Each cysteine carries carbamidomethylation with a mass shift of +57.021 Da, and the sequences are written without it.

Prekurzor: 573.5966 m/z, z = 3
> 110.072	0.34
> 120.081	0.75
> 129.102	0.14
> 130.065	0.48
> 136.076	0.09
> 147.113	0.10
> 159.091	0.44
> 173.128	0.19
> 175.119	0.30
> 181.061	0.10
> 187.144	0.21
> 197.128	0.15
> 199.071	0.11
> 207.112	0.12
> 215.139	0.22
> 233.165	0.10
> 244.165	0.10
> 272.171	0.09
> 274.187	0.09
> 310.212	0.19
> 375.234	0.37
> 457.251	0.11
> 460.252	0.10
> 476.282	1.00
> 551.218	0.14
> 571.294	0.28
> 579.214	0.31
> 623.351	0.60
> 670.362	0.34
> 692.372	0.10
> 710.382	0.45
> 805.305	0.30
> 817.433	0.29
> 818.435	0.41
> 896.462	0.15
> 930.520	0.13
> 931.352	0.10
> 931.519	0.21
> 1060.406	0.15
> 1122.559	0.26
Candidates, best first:
1. EN[Deamidated]NTHPEWSFTTVR | toss-up
2. ENN[Deamidated]THPEWSFTTVR | toss-up
These differ only in where the modification sits.
Protein's organism: Homo sapiens
Measured neutral mass: 1717.768 Da
What each peak is for the leading candidate: 110.072 is imm H; 120.081 is imm F; 159.091 is imm W; 175.119 is y1+; 274.187 is y2+; 375.234 is y3+; 476.282 is y4+; 579.214 is b5-H2O+; 623.351 is y5+; 692.372 is y6-H2O+; 710.382 is y6+; 805.305 is b7-H2O+; 896.462 is y7+; 1122.559 is y9+

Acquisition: The sample was sourced from Homo sapiens. The proteins were cleaved with trypsin. MS2 fragmentation method: HCD.